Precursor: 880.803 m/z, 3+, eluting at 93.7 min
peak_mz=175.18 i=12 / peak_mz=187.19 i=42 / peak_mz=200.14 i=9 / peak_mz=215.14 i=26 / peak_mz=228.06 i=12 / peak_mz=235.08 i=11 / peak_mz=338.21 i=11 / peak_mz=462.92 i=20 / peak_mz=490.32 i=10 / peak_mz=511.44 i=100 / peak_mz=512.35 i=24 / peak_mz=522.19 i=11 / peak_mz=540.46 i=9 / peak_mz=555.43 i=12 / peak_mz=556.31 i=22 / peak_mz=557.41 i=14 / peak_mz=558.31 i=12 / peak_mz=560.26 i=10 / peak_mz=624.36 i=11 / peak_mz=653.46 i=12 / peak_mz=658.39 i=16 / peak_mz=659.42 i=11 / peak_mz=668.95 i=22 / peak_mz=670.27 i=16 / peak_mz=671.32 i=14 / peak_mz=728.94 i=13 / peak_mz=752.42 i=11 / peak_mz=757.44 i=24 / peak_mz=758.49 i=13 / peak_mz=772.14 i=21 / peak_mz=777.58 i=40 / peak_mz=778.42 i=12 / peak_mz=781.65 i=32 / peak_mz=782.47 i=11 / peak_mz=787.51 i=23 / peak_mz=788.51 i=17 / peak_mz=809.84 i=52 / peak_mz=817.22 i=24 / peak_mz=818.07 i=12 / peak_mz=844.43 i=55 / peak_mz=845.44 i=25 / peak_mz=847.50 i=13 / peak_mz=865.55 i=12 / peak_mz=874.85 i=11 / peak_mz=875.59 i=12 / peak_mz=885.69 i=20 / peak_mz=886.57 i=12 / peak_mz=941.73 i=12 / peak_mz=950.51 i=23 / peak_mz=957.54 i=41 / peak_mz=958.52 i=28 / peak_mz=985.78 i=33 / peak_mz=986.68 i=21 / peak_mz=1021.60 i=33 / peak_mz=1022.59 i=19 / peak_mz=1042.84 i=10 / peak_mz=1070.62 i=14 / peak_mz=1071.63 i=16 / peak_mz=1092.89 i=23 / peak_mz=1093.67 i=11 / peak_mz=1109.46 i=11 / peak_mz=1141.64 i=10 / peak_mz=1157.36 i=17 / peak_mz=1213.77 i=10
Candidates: {"TILETLAEHAPIQSDPHELTAVVR": "50%", "TILETLAEHAPLQSDPHELTAVVR": "50%"}
I/L variants: identical fragment masses.
Observed mass: 2639.387 Da
Labelled peaks under the best match:
  511.44 y9^2
  809.84 y22^3
  187.19 a2
  985.78 y18^2
  1021.60 y9
  781.65 y14^2
  215.14 b2
  817.22 y15^2
  1092.89 y20^2
  787.51 y7
  462.92 y8^2
  885.69 y16^2
  1022.59 y9 iso1
  1157.36 y21^2
  658.39 y6
  728.94 y20^3
  175.18 y1
  653.46 b6-H2O
  874.85 parent-H2O^3
  1213.77 y22^2
  540.46 b10^2 or b5-H2O

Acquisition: Enzymatic digestion was performed using trypsin. These are HCD spectra acquired on Orbitrap Fusion. MS2 resolution: low (0.5 m/z tolerance).